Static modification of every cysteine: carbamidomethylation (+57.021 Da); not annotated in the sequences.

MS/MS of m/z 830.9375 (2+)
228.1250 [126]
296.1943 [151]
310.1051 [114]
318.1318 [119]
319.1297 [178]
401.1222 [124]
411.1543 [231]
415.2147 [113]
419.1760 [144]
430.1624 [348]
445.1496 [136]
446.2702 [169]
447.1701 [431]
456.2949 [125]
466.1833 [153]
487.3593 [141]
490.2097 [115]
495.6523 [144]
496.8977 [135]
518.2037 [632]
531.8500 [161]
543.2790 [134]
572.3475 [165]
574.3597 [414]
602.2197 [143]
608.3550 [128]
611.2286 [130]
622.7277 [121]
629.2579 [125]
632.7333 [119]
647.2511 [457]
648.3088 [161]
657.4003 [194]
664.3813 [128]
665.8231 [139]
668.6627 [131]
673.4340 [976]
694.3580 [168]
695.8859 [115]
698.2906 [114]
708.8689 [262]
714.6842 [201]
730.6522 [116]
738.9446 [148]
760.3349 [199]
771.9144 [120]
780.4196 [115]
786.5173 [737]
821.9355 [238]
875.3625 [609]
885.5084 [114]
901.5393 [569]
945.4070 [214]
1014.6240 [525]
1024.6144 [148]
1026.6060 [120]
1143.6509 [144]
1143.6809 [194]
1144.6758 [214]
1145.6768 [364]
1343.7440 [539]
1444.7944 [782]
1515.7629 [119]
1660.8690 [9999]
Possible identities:
1. TDTEAELDLVSRLAK (99%)
PTMs: none
Elemental formula: C70H121N19O27
Theoretical neutral mass: 1659.8679 Da
Precursor error: -4.5 ppm
Share of listed intensity explained: 75%
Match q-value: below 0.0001
From protein: C-1-tetrahydrofolate synthase, cytoplasmic (MTHFD1, A4FUD0)
Protein's organism: Bos taurus
Precursor neutral mass: 1659.860 Da
Peak labels:
* 318.1318 = b3+
* 415.2147 = internal DLVS
* 419.1760 = a4+
* 447.1701 = b4+
* 456.2949 = internal LVSR
* 490.2097 = a5+
* 518.2037 = b5+
* 572.3475 = y10++
* 574.3597 = y5+
* 647.2511 = b6+
* 665.8231 = b12++
* 673.4340 = y6+
* 760.3349 = b7+
* 771.9144 = y14-NH3++
* 780.4196 = y14++
* 786.5173 = y7+
* 821.9355 = parent-H2O++
* 875.3625 = b8+
* 901.5393 = y8+
* 1014.6240 = y9+
* 1143.6809 = y10+
* 1144.6758 = y10+ iso1
* 1343.7440 = y12+
* 1444.7944 = y13+
* 1660.8690 = parent+

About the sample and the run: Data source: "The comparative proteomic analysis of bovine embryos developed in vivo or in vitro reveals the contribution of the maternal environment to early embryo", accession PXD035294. The sample was taken from Bos taurus. The study compares the proteome of bovine embryos developed in vivo (recovered from superovulated, inseminated donors) with embryos produced in vitro, to assess the maternal contribution to early development. Pools of 4 grade-1 embryos at five stages (4-6 cell, 8-12 cell, morula, compact morula, blastocyst) were analysed by label-free quantitative nanoLC-MS/MS, with 3-4 pools per origin and stage. For digestion, trypsin was used. The data come from timsTOF.